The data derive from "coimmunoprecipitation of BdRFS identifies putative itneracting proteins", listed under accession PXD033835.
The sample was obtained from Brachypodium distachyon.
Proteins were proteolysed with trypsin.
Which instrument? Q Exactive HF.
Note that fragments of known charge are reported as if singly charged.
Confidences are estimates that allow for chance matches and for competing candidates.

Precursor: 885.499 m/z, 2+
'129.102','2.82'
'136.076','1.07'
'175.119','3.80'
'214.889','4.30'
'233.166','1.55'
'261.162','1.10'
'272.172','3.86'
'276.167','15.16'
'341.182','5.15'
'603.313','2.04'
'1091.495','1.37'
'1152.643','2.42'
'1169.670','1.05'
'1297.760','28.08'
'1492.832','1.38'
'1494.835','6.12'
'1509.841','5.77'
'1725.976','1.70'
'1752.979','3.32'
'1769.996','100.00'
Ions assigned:
y1 +R 175.12
y2 +T 276.17
y5 +PTE 603.31
y10 1169.67
y11 +K 1297.76
y13 +PD 1509.84
b2 +IF 261.16
b13 1494.84
y10-NH3 1152.64
y13-NH3 1492.83
a2 233.17
prec 1770.00
int. PDK 341.18
Assignment: IFPDKPVTLRPTETR
Confidence: 0.90
Modifications: none
Elemental formula: C80H132N22O23
Theoretical neutral mass: 1768.9836 Da
Share of listed intensity explained: 90%
Backbone bonds with an ion: 6 of 14
Residues whose order the peaks leave open: I1-F2, P3-D4, P6-R10, P11-E13